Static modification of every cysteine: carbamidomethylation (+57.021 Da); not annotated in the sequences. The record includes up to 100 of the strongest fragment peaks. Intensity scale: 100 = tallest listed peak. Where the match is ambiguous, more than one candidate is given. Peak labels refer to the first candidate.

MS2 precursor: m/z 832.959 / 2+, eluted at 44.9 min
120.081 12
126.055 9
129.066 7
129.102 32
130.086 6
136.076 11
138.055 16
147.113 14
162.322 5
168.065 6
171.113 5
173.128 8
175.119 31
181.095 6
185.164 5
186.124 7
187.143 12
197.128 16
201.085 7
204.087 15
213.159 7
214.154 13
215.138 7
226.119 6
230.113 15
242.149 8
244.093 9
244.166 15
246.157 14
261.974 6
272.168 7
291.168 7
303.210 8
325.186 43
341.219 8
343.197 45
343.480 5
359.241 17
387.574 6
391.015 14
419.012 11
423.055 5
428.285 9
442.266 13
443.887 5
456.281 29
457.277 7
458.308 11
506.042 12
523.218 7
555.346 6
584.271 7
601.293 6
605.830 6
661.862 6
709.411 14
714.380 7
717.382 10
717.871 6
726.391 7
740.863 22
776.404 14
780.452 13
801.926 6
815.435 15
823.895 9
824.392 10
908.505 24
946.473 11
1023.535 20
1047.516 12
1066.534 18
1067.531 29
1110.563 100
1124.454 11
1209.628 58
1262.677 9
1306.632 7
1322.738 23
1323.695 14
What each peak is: y(1) = 175.119, int LV-CO = 185.164, a(2) = 187.143, b(2)-H2O = 197.128, int LV = 213.159, int QL-CO = 214.154, b(2) = 215.138, int TQ = 230.113, int QL = 242.149, int DQ = 244.093, y(2) = 246.157, b(3)-H2O = 325.186, int QLV = 341.219, b(3) = 343.197, y(3) = 359.241, a(4) = 428.285, int TQLV = 442.266, b(4) = 456.281, y(4) = 458.308, b(5) = 555.346, y(12) 2+ = 661.862, y(6) = 709.411, y(13)-NH3 2+ = 717.382, y(14) 2+ = 776.404, y(7) = 780.452, y(8) = 908.505, y(9) = 1023.535, y(10) = 1110.563, y(11) = 1209.628
Top candidate: ITQLVSDQANHVLAR (firm)
Modified residues: none
Chemical formula: C71H121N23O23
Calculated monoisotopic mass: 1663.9006 Da
Intensity explained: 53%
Organism: Homo sapiens
Observed mass: 1663.903 Da
Order not shown by the fragments: N10-H11

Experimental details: The sample comes from Homo sapiens. Conditions of this sample: material: frontal cortex; clinical group: normal. enzyme=trypsin. Recorded with HCD fragmentation (instrument: Q Exactive HF).